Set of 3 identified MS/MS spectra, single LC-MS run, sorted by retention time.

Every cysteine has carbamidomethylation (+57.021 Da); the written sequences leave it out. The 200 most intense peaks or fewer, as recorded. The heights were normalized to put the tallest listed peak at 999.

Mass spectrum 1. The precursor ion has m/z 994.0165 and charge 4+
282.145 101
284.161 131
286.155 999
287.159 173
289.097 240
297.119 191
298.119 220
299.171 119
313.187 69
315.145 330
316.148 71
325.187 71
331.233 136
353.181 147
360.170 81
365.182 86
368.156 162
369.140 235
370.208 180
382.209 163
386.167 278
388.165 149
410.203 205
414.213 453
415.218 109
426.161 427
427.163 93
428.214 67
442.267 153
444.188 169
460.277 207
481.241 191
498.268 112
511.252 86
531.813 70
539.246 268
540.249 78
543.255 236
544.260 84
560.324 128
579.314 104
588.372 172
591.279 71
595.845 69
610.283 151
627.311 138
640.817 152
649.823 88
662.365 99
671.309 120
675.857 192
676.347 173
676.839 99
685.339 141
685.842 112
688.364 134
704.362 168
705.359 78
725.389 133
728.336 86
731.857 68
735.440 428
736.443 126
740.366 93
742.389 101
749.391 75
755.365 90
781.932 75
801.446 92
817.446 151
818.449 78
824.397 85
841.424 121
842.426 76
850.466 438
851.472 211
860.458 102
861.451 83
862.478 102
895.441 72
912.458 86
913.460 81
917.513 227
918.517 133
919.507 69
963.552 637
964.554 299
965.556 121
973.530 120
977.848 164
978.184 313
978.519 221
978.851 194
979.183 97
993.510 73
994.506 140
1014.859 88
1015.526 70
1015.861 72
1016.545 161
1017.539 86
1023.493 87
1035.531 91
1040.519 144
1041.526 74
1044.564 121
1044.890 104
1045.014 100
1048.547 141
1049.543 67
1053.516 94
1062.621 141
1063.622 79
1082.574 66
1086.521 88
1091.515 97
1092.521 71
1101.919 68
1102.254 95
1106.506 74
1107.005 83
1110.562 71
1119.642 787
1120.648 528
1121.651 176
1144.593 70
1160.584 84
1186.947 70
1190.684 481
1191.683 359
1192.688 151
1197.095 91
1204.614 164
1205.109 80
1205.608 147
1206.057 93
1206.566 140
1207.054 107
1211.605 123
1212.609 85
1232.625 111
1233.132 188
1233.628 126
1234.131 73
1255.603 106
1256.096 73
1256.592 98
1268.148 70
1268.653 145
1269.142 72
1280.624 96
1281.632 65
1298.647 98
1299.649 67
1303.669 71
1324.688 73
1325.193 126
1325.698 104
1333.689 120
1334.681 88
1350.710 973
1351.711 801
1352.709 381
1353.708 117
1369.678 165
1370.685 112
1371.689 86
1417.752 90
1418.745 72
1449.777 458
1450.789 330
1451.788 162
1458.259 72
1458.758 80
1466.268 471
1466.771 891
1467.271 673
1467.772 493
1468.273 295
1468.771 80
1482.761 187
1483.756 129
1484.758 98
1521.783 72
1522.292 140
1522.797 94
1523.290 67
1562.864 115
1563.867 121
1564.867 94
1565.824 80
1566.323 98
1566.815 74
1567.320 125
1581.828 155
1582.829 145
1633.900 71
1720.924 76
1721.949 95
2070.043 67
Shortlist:
1) VWQEQGLAQPSVLAGHSLGEYSALVCAGVIDFKEAIK isolated at M+2 (confidence 0.99)
PTMs: only the fixed ones | Formula: C179H280N46O54S | Protein: Malonyl CoA-acyl carrier protein transacylase (fabD, B6EIZ9)
Fragment annotation:
- 284.161: y7^3+
- 286.155: b2
- 287.159: b2 isotope
- 289.097: internal CAG
- 299.171: internal QGL
- 313.187: internal LAQ
- 315.145: internal WQ
- 316.148: internal WQ isotope
- 331.233: y3
- 368.156: internal QEQ-H2O
- 370.208: internal QGLA
- 386.167: internal QEQ
- 388.165: internal VCAG
- 414.213: b3
- 415.218: b3 isotope
- 428.214: internal EQGL
- 442.267: y4-H2O
- 444.188: internal WQE
- 460.277: y4
- 531.813: y9^2+
- 543.255: b4
- 544.260: b4 isotope
- 560.324: y10^2+
- 588.372: y5
- 595.845: y11^2+
- 671.309: b5
- 675.857: y12^2+
- 725.389: y13^2+
- 728.336: b6
- 735.440: y6
- 736.443: y6 isotope
- 781.932: y14^2+
- 817.446: y15^2+
- 824.397: b7-NH3
- 841.424: b7
- 842.426: b7 isotope
- 850.466: y7
- 851.472: y7 isotope
- 912.458: b8
- 913.460: b8 isotope
- 963.552: y8
- 964.554: y8 isotope
- 965.556: y8 2nd isotope
- 977.848: y28^3+
- 978.184: y28^3+ isotope
- 978.519: y28^3+ 2nd isotope
- 978.851: y28^3+ 3rd isotope
- 993.510: precursor^4+
- 1023.493: b9-NH3
- 1035.531: y19^2+
- 1040.519: b9
- 1041.526: b9 isotope
- 1062.621: y9
- 1063.622: y9 isotope
- 1119.642: y10
- 1120.648: y10 isotope
- 1121.651: y10 2nd isotope
- 1190.684: y11
- 1191.683: y11 isotope
- 1192.688: y11 2nd isotope
- 1232.625: y23^2+
- 1233.132: y23^2+ isotope
- 1233.628: y23^2+ 2nd isotope
- 1234.131: y23^2+ 3rd isotope
- 1268.148: y24^2+
- 1268.653: y24^2+ isotope
- 1324.688: y25^2+
- 1325.193: y25^2+ isotope
- 1325.698: y25^2+ 2nd isotope
- 1333.689: y12-NH3
- 1350.710: y12
- 1351.711: y12 isotope
- 1352.709: y12 2nd isotope
- 1353.708: y12 3rd isotope
- 1417.752: y27^2+
- 1449.777: y13
- 1450.789: y13 isotope
- 1451.788: y13 2nd isotope
- 1466.268: y28^2+
- 1466.771: y28^2+ isotope
- 1467.271: y28^2+ 2nd isotope
- 1467.772: y28^2+ 3rd isotope
- 1521.783: y29-NH3^2+
- 1522.292: y29-NH3^2+ isotope
- 1522.797: y29-NH3^2+ 2nd isotope
- 1523.290: y29-NH3^2+ 3rd isotope
- 1562.864: y14
- 1563.867: y14 isotope
- 1564.867: y14 2nd isotope
- 1565.824: y30^2+
- 1566.323: y30^2+ isotope
- 1566.815: y30^2+ 2nd isotope
- 1567.320: y30^2+ 3rd isotope
- 1633.900: y15
- 1720.924: y16
- 2070.043: y19

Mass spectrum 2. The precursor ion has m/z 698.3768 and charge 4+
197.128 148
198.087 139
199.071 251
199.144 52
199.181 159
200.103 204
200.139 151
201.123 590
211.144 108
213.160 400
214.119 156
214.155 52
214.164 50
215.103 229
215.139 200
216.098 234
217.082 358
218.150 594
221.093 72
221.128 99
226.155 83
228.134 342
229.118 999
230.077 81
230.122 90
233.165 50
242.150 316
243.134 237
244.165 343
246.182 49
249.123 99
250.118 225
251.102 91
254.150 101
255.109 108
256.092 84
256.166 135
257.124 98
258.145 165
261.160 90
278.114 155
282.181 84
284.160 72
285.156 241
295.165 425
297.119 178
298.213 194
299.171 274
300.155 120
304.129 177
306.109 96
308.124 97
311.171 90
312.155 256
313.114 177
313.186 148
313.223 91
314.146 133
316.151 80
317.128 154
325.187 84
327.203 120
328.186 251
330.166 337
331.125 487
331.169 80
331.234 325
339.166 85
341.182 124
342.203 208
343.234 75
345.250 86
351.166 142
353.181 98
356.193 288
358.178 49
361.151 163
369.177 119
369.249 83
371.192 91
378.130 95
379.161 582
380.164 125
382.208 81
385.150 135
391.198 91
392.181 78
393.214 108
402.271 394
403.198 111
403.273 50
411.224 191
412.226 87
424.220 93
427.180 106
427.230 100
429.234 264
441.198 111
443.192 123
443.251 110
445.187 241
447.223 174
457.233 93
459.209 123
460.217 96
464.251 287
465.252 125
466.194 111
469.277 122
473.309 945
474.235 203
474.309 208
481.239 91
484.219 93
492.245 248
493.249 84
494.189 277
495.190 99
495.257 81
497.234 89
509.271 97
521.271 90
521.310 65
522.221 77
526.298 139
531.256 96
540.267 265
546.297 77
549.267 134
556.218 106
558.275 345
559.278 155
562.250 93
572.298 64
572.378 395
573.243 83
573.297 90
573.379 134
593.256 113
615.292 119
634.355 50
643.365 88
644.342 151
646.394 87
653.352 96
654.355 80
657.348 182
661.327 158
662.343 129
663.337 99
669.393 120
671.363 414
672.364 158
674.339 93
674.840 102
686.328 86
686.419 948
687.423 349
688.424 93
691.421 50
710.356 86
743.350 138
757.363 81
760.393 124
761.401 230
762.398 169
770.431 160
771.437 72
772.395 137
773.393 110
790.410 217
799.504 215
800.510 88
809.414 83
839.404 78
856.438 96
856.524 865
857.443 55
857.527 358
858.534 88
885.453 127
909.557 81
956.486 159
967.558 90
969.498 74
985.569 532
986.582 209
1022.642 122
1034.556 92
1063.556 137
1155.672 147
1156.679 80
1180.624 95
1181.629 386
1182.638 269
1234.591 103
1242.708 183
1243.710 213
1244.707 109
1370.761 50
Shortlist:
1) ASYGIGLQMGQQLAQSGLEGLNVAAIAK isolated at M+2 (confidence 0.98)
PTMs: none | Formula: C121H202N34O39S | Protein: Peptidyl-prolyl cis-trans isomerase (fklB, B6ELM8)
Fragment annotation:
- 200.139: y2-H2O
- 201.123: y2-NH3
- 218.150: y2
- 228.134: internal GIG
- 242.150: internal VAA
- 256.166: internal AAI
- 258.145: internal SGL
- 285.156: internal GLN
- 299.171: internal GLQ
- 300.155: internal GLE
- 304.129: b3-H2O
- 308.124: internal SYG
- 313.186: internal QLA
- 313.223: y3-H2O
- 314.146: internal GQQ
- 317.128: internal QMG
- 327.203: internal LNV
- 331.234: y3
- 351.166: a4
- 356.193: internal NVAA
- 361.151: b4-H2O
- 379.161: b4
- 380.164: b4 isotope
- 391.198: internal YGIG
- 402.271: y4
- 403.273: y4 isotope
- 427.230: internal GQQL
- 445.187: internal QMGQ
- 464.251: a5
- 465.252: a5 isotope
- 473.309: y5
- 474.235: b5-H2O
- 474.309: y5 isotope
- 492.245: b5
- 493.249: b5 isotope
- 521.271: a6
- 531.256: b6-H2O
- 549.267: b6
- 572.378: y6
- 573.379: y6 isotope
- 644.342: b7-H2O
- 669.393: y7-NH3
- 686.419: y7
- 687.423: y7 isotope
- 688.424: y7 2nd isotope
- 772.395: b8-H2O
- 773.393: b8-H2O isotope
- 790.410: b8
- 799.504: y8
- 800.510: y8 isotope
- 856.524: y9
- 857.527: y9 isotope
- 858.534: y9 2nd isotope
- 967.558: y10-H2O
- 985.569: y10
- 1155.672: y12
- 1156.679: y12 isotope
- 1234.591: b12
- 1242.708: y13
- 1243.710: y13 isotope
- 1244.707: y13 2nd isotope
- 1370.761: y14

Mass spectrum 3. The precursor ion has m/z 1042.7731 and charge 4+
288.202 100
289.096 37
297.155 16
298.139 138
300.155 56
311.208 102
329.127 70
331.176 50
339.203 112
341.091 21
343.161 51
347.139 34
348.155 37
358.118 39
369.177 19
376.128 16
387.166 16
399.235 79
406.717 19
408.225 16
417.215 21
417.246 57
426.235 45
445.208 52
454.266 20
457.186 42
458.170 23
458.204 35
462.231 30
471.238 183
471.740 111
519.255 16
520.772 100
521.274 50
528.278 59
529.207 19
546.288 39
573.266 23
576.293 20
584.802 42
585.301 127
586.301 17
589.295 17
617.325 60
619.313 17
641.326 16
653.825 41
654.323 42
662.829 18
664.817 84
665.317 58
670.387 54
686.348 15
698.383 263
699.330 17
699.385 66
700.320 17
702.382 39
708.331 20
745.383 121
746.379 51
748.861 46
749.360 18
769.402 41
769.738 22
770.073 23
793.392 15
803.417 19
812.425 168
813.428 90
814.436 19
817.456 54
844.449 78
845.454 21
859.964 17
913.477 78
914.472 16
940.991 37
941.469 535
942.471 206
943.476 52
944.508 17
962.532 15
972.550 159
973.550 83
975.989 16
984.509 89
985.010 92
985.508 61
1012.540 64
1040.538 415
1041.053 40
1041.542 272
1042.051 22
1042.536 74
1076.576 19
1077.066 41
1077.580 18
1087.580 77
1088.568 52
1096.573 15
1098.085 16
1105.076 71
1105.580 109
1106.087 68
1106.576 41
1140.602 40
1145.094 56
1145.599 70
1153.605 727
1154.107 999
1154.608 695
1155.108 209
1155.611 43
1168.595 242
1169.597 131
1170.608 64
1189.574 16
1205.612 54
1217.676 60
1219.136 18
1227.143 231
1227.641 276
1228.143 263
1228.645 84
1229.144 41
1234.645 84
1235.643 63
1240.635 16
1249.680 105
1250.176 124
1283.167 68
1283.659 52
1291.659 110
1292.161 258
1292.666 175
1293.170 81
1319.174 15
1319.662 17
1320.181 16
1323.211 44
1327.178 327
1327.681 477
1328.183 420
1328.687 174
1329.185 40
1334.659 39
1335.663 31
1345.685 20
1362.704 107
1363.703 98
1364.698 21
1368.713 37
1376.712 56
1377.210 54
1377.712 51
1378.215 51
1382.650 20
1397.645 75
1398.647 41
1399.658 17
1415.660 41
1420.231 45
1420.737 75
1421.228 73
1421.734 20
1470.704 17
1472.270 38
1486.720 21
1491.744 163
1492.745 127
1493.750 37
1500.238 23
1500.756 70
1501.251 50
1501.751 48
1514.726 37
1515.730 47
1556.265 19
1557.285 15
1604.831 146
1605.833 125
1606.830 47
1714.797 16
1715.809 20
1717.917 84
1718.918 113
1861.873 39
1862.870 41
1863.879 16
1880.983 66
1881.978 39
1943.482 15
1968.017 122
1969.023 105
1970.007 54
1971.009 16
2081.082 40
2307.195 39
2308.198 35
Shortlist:
1) RIEEGINEVQCSVAEFPGAISYLLEQFDKVQAEEIR isolated at M+1 (confidence 0.99)
PTMs: only the fixed ones | Formula: C183H288N48O61S | Protein: RNA polymerase sigma factor RpoD (rpoD, B6EM18)
Fragment annotation:
- 288.202: y2
- 289.096: internal QC
- 300.155: internal EGI
- 329.127: internal CSV-H2O
- 339.203: internal PGAI
- 343.161: internal NEV
- 347.139: internal CSV
- 348.155: internal AEF
- 358.118: internal QCS-H2O
- 376.128: internal QCS
- 399.235: b3
- 406.717: b7^2+
- 417.246: y3
- 426.235: internal PGAIS
- 445.208: internal AEFP
- 462.231: b8-H2O^2+
- 471.238: b8^2+
- 471.740: b8^2+ isotope
- 519.255: internal QFDK
- 520.772: b9^2+
- 521.274: b9^2+ isotope
- 528.278: b4
- 546.288: y4
- 576.293: b10-NH3^2+
- 584.802: b10^2+
- 585.301: b5
- 586.301: b5 isotope
- 589.295: internal PGAISY
- 617.325: y5
- 664.817: b11^2+
- 665.317: b11^2+ isotope
- 670.387: a6
- 698.383: b6
- 699.330: b12-H2O^2+
- 699.385: b6 isotope
- 708.331: b12^2+
- 745.383: y6
- 748.861: b13-H2O^2+
- 749.360: b13-H2O^2+ isotope
- 769.402: y20^3+
- 769.738: y20^3+ isotope
- 770.073: y20^3+ 2nd isotope
- 793.392: b14^2+
- 812.425: b7
- 813.428: b7 isotope
- 814.436: b7 2nd isotope
- 844.449: y7
- 845.454: y7 isotope
- 913.477: a8
- 914.472: a8 isotope
- 940.991: y15^2+
- 941.469: b8
- 942.471: b8 isotope
- 943.476: b8 2nd isotope
- 972.550: y8
- 973.550: y8 isotope
- 975.989: y16-NH3^2+
- 984.509: y16^2+
- 985.010: y16^2+ isotope
- 985.508: y16^2+ 2nd isotope
- 1012.540: a9
- 1040.538: b9
- 1041.053: y17^2+
- 1041.542: b9 isotope
- 1042.536: b9 2nd isotope
- 1076.576: y18^2+
- 1087.580: y9
- 1096.573: y19-NH3^2+
- 1105.076: y19^2+
- 1105.580: y19^2+ isotope
- 1106.087: y19^2+ 2nd isotope
- 1140.602: a10
- 1145.094: y20-NH3^2+
- 1145.599: y20-NH3^2+ isotope
- 1153.605: y20^2+
- 1154.107: y20^2+ isotope
- 1154.608: y20^2+ 2nd isotope
- 1155.108: y20^2+ 3rd isotope
- 1168.595: b10
- 1169.597: b10 isotope
- 1170.608: b10 2nd isotope
- 1227.143: y21^2+
- 1227.641: y21^2+ isotope
- 1228.143: y21^2+ 2nd isotope
- 1228.645: y21^2+ 3rd isotope
- 1234.645: y10
- 1235.643: y10 isotope
- 1291.659: y22^2+
- 1292.161: y22^2+ isotope
- 1292.666: y22^2+ 2nd isotope
- 1293.170: y22^2+ 3rd isotope
- 1327.178: y23^2+
- 1327.681: y23^2+ isotope
- 1328.183: y23^2+ 2nd isotope
- 1328.687: y23^2+ 3rd isotope
- 1345.685: y11-NH3
- 1362.704: y11
- 1363.703: y11 isotope
- 1364.698: y11 2nd isotope
- 1376.712: y24^2+
- 1377.210: y24^2+ isotope
- 1377.712: y24^2+ 2nd isotope
- 1378.215: y24^2+ 3rd isotope
- 1397.645: b12-H2O
- 1398.647: b12-H2O isotope
- 1399.658: b12-H2O 2nd isotope
- 1415.660: b12
- 1420.231: y25^2+
- 1420.737: y25^2+ isotope
- 1421.228: y25^2+ 2nd isotope
- 1421.734: y25^2+ 3rd isotope
- 1491.744: y12
- 1492.745: y12 isotope
- 1493.750: y12 2nd isotope
- 1500.238: y26^2+
- 1514.726: b13
- 1515.730: b13 isotope
- 1604.831: y13
- 1605.833: y13 isotope
- 1606.830: y13 2nd isotope
- 1714.797: b15
- 1715.809: b15 isotope
- 1717.917: y14
- 1718.918: y14 isotope
- 1861.873: b16
- 1862.870: b16 isotope
- 1863.879: b16 2nd isotope
- 1880.983: y15
- 1881.978: y15 isotope
- 1968.017: y16
- 1969.023: y16 isotope
- 2081.082: y17

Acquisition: Organism of origin: Aliivibrio salmonicida LFI1238. Experimental condition: strain: LFI1238; medium: minimal medium with 1% beta-chitin as sole carbon source; time: mid-exponential phase. Digest: trypsin. Spectra from Q Exactive, fragmentation method HCD.